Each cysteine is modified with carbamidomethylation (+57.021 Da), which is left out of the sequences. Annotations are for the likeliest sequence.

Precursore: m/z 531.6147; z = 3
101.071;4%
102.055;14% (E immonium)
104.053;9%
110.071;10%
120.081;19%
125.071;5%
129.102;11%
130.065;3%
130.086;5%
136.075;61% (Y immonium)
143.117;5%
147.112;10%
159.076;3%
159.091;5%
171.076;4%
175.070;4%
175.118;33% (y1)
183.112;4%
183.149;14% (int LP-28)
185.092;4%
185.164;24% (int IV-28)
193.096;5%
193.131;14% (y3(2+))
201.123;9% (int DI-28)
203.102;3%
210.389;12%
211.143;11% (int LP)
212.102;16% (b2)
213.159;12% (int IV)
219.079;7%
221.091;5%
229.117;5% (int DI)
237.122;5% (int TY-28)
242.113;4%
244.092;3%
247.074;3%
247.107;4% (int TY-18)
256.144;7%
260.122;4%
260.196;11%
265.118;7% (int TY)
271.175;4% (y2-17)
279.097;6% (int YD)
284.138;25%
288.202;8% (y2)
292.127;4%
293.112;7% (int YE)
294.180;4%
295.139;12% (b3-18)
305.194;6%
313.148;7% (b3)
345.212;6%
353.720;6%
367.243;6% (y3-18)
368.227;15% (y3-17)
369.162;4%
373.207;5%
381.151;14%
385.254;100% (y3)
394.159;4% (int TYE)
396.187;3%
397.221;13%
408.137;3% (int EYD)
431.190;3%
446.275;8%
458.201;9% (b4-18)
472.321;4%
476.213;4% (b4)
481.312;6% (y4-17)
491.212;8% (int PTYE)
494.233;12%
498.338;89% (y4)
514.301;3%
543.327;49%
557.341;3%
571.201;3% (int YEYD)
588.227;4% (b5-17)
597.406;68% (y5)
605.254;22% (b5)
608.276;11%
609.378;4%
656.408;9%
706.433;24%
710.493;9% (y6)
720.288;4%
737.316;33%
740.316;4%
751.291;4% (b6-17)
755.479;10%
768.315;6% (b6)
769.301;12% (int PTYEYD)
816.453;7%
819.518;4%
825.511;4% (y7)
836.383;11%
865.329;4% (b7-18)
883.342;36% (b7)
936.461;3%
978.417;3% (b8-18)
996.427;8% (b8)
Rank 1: NPTYEYDIVLPIR
ID confidence: secure, 98%
Modified residues: none
Elemental formula: C74H113N17O22
Calculated monoisotopic mass: 1591.8246 Da
Backbone bonds with an ion: 11 of 12
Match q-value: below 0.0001
Protein: Uncharacterized protein LOC116297518 (LOC116297518, A0A6P8I943)
Observed mass: 1591.822 Da
Order not shown by the fragments: N1-P2

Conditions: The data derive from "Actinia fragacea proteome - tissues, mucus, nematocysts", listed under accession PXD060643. The sample analysed here came from Actinia fragacea. Sample details: material: nematocysts; extract: SDT buffer protein extract, trypsin digest. Protease: trypsin. The instrument in this experiment was Q Exactive HF.